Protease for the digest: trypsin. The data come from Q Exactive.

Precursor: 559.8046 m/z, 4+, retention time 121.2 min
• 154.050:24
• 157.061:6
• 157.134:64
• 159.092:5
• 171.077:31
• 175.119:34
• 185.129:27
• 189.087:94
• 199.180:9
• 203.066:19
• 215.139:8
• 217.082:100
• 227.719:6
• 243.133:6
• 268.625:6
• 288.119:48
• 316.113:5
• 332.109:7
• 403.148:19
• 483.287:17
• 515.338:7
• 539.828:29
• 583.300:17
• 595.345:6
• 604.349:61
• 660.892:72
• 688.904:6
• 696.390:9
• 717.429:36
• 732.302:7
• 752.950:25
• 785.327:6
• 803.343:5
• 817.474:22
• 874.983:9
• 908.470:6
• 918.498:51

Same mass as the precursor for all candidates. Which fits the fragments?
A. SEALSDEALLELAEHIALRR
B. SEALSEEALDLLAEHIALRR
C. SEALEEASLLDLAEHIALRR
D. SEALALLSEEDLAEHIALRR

The answer is SEALSDEALLELAEHIALRR, option A. In terms of matched b and y ions, the counts are 15 for A, 8 for B, 7 for C and 7 for D.

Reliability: confident, 99%
Interpreted peaks:
157.134 int(AL-CO)
175.119 y(1)
185.129 int(AL)
189.087 a(2)
203.066 int(SD)
215.139 int(LE-CO)
217.082 b(2)
243.133 int(LE)
288.119 b(3)
316.113 int(DEA)
332.109 int(SDE)
403.148 int(SDEA)
483.287 y(8)++
515.338 y(4)
539.828 y(9)++
595.345 y(10)-H2O++
604.349 y(10)++
660.892 y(11)++
717.429 y(12)++
732.302 b(7)
752.950 y(13)++
785.327 b(8)-H2O
803.343 b(8)
817.474 y(14)++
874.983 y(15)++
918.498 y(16)++